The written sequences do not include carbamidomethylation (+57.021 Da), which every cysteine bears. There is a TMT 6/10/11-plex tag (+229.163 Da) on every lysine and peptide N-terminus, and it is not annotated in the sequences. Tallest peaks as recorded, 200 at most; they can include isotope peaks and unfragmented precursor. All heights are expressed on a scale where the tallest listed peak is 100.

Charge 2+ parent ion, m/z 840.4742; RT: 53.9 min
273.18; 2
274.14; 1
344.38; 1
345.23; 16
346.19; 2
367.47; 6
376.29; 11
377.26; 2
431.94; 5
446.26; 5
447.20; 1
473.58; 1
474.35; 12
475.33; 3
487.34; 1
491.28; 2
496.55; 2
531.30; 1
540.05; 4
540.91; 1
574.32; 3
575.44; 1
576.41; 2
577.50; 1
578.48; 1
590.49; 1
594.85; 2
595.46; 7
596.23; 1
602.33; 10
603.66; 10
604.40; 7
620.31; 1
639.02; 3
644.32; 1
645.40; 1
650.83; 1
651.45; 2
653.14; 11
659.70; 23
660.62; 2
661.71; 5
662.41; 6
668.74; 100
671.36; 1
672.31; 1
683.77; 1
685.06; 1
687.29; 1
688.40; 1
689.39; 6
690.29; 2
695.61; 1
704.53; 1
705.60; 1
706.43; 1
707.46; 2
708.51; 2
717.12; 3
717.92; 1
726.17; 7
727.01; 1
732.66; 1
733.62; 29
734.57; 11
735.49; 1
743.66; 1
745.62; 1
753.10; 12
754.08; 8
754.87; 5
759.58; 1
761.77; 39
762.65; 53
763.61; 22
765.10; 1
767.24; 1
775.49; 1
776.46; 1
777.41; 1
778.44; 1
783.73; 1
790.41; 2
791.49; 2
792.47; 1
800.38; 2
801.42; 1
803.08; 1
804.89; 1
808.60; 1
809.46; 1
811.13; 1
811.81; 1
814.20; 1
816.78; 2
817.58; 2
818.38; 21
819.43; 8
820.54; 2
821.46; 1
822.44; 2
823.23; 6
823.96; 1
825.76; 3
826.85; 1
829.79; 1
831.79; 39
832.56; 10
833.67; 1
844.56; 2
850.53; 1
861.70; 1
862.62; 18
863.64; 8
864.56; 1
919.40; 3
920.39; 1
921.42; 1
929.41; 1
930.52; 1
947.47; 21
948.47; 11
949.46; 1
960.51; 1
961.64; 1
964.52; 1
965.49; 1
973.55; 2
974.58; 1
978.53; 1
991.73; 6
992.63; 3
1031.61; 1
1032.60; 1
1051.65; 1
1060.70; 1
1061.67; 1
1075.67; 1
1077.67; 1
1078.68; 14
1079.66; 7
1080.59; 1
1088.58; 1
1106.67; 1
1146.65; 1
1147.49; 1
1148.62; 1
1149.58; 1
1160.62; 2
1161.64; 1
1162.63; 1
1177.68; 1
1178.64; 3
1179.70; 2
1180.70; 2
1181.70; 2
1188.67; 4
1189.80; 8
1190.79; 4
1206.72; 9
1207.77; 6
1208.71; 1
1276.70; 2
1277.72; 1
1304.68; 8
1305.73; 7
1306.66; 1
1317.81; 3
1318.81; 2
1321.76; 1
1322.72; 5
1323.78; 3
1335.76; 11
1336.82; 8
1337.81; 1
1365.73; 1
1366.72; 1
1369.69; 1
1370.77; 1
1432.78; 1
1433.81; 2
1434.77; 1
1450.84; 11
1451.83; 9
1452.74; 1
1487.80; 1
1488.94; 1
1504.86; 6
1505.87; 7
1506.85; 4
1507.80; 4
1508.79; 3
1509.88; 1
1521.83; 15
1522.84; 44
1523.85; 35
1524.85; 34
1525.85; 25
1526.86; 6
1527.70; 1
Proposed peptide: DEQSEEKK (confident, 99%)
Molecular formula: C63[13C]12H125N14[15N]3O25; Calculated mass: 1678.9346 Da; Precursor error: -0.5 ppm; Share of listed intensity explained: 44%; Cleavages seen: 7 of 7; Protein's organism: Homo sapiens; Order not shown by the fragments: none
Peak labels:
376.29 y1
733.62 y2
862.62 y3
991.73 y4
1078.68 y5
540.05 y5 2+
1206.72 y6
1335.76 y7
668.74 y7 2+
345.23 b1
474.35 b2
602.33 b3
689.39 b4
818.38 b5
947.47 b6
1304.68 b7
653.14 b7 2+
844.56 y3-H2O
1188.67 y6-H2O
1189.80 y6-NH3
1317.81 y7-H2O
446.26 a2
574.32 a3
790.41 a5
919.40 a6
1276.70 a7
831.79 p-H2O 2+
377.26 y1 M+1
475.33 b2 M+1
690.29 b4 M+1
734.57 y2 M+1
819.43 b5 M+1
863.64 y3 M+1
948.47 b6 M+1
992.63 y4 M+1
1079.66 y5 M+1
1190.79 y6-NH3 M+1
1207.77 y6 M+1
1305.73 b7 M+1
1336.82 y7 M+1

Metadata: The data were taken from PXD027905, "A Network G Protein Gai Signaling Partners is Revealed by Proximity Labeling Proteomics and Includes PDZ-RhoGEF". The biological source of the sample is Homo sapiens. Digestion of the proteins employed trypsin. Data were collected with CID fragmentation on Orbitrap Fusion. The fragment scans are low resolution (about ±0.5 m/z).